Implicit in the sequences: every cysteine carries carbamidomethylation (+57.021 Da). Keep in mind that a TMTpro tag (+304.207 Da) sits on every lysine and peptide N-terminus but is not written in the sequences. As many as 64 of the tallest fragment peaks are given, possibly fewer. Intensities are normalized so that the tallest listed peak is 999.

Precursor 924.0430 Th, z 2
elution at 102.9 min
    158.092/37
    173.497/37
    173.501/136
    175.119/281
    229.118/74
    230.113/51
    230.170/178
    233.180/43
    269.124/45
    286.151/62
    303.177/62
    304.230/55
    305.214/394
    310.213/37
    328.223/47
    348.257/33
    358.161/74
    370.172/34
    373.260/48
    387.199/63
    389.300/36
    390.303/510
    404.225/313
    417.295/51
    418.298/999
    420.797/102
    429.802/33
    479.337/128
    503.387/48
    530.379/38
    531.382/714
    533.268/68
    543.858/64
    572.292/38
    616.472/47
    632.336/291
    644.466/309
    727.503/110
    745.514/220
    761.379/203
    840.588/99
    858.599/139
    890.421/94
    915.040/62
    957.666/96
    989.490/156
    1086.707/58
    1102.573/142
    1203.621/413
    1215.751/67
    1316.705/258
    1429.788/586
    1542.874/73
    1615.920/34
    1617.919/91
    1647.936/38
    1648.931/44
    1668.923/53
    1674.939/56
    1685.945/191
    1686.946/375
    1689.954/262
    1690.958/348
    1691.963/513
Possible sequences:
- ILITIVEEVETQR: almost certain
Precursor mass error: -1.2 ppm | Matched intensity: 69% | Measured neutral mass: 1846.071 Da | Residues the ladder does not order: none
Interpreted peaks: [(175.119, "y1"), (303.177, "y2"), (404.225, "y3"), (533.268, "y4"), (632.336, "y5"), (761.379, "y6"), (890.421, "y7"), (989.490, "y8"), (1102.573, "y9"), (1203.621, "y10"), (1316.705, "y11"), (1429.788, "y12"), (418.298, "b1"), (531.382, "b2"), (644.466, "b3"), (745.514, "b4"), (858.599, "b5"), (957.666, "b6"), (1086.707, "b7"), (1215.751, "b8"), (158.092, "y1-NH3"), (286.151, "y2-NH3"), (387.199, "y3-NH3"), (727.503, "b4-H2O"), (840.588, "b5-H2O"), (390.303, "a1"), (503.387, "a2"), (616.472, "a3"), (915.040, "parent-H2O++"), (229.118, "internal VE"), (230.113, "internal TQ"), (310.213, "internal LIT-H2O"), (328.223, "internal LIT"), (358.161, "internal VEE"), (305.214, "cleaved tag")]

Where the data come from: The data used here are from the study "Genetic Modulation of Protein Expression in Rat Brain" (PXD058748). The sample was prepared from Rattus norvegicus. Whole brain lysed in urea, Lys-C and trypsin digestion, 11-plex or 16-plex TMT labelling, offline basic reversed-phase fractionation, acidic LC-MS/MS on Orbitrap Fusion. The enzyme used for digestion was trypsin. Data were collected with HCD fragmentation on Orbitrap Fusion.